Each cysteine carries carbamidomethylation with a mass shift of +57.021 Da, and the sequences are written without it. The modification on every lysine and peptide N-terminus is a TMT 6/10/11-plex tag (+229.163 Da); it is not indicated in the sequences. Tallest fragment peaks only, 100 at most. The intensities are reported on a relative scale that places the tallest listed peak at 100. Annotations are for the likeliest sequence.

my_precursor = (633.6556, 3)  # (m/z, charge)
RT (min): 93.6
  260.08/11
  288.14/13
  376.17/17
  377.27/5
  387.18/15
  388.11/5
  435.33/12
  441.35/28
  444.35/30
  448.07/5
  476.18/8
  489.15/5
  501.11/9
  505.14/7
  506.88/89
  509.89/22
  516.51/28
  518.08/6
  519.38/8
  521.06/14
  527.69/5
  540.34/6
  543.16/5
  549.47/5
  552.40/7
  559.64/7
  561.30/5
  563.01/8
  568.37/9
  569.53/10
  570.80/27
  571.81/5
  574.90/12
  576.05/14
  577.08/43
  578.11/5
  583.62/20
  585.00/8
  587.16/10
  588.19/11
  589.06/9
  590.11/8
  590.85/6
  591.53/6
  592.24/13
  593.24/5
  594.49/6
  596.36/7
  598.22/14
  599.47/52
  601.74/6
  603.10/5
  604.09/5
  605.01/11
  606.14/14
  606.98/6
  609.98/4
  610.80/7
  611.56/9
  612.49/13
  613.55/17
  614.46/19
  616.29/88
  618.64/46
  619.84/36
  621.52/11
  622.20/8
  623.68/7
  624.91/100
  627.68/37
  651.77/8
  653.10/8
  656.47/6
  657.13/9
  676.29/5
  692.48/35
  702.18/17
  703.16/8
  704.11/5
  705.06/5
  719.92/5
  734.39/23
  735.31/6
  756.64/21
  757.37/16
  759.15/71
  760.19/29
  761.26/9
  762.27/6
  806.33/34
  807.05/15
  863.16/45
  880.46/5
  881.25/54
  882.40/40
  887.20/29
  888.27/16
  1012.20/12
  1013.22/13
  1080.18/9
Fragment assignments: 288.14 = y(2), 387.18 = y(3), 388.11 = y(3) isotope, 444.35 = y(8)++, 448.07 = a(2), 476.18 = b(2), 509.89 = y(9)++, 570.80 = b(7)++, 577.08 = a(3), 587.16 = y(5), 599.47 = b(8)++, 605.01 = b(3), 627.68 = precursor-H2O+++, 692.48 = b(10)++, 702.18 = y(6), 703.16 = y(6) isotope, 734.39 = b(4), 735.31 = b(4) isotope, 756.64 = b(11)++, 759.15 = y(7), 760.19 = y(7) isotope, 806.33 = b(12)++, 863.16 = b(13)++, 881.25 = b(5), 882.40 = b(5) isotope, 887.20 = y(8), 888.27 = y(8) isotope, 1012.20 = b(6)
Putative peptide: VFEEFMQGDAEVLR
Estimated probability: 99%
PTMs: only the fixed ones; Chemical formula: C82[13C]4H132N19[15N]O26S; Theoretical neutral mass: 1897.9447 Da; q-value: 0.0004; Taxon: Mus musculus; Observed mass: 1897.945 Da; Order taken from the database: V1-F2

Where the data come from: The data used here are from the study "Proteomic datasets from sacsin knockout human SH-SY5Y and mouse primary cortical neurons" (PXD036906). Species: Mus musculus. Digest: trypsin. Acquired with CID fragmentation. Low-resolution MS/MS; allow 0.5 m/z on fragment masses.